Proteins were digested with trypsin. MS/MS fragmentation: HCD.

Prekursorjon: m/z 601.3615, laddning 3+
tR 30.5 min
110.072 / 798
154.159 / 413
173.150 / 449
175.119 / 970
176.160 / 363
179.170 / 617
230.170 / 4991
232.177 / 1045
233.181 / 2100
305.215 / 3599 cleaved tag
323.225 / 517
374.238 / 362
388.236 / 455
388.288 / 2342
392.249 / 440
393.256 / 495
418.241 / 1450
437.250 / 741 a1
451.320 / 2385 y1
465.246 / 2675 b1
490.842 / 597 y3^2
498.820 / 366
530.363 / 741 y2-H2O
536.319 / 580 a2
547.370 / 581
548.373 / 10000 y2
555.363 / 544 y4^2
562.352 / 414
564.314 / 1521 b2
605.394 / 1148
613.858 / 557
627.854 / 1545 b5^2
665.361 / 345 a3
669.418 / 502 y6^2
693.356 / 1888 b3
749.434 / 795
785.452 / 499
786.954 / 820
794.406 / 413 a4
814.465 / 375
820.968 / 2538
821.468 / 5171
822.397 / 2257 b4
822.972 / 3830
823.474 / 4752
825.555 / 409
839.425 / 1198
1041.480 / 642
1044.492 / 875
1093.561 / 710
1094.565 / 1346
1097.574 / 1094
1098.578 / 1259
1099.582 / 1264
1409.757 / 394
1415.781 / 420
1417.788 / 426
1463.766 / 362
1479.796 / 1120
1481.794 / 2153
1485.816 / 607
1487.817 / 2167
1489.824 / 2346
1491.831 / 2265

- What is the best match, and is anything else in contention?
  1. [TMTpro]-C[Carbamidomethyl]VEEK[TMTpro]PK[TMTpro]	0.99

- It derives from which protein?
  5'-3' exoribonuclease 2 (XRN2, Q9H0D6, Homo sapiens), residues 21 to 27.